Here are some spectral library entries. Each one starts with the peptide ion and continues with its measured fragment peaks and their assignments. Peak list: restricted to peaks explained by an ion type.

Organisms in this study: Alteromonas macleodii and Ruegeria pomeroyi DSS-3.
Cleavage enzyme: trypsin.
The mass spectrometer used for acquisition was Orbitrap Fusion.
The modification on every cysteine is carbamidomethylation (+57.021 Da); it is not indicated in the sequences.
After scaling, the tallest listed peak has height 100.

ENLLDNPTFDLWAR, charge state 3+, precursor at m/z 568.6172
159.09=16% = W immonium
171.11=28% = internal PT-CO
175.12=30% = y_1
181.10=6% = internal PT-H2O
199.11=9% = internal PT
201.12=6% = internal LD-CO
226.08=28% = b_2-H2O
229.12=6% = internal LD
230.08=8% = internal DN
244.09=32% = b_2
246.16=19% = y_2
263.10=8% = internal FD
339.17=33% = b_3-H2O
343.16=8% = internal LDN
357.18=17% = b_3
415.21=10% = y_3-NH3
432.24=43% = y_3
452.25=8% = b_4-H2O
461.20=9% = internal PTFD
503.26=9% = y_8++
545.32=68% = y_4
660.35=63% = y_5
682.30=7% = b_6-NH3
699.33=9% = b_6
807.41=100% = y_6
908.46=21% = y_7
987.51=16% = y_8-H2O
1005.51=13% = y_8
Posterior probability: 99%

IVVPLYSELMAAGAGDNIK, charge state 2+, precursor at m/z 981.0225
169.13=9% = internal VP-CO
183.15=39% = internal PL-CO
185.17=49% = a_2
197.13=10% = internal VP
211.14=52% = internal PL
213.16=100% = b_2
374.21=20% = internal PLY
461.24=8% = internal PLYS
546.29=10% = y_5
590.28=9% = internal PLYSE
617.32=10% = y_6
674.35=38% = y_7
703.37=16% = internal PLYSEL
745.39=40% = y_8
816.42=47% = y_9
825.41=19% = y_16++
947.46=35% = y_10
1060.55=8% = y_11
1061.55=11% = y_11 13C
1276.63=36% = y_13
1439.69=35% = y_14
1649.82=39% = y_16
Posterior probability: 99%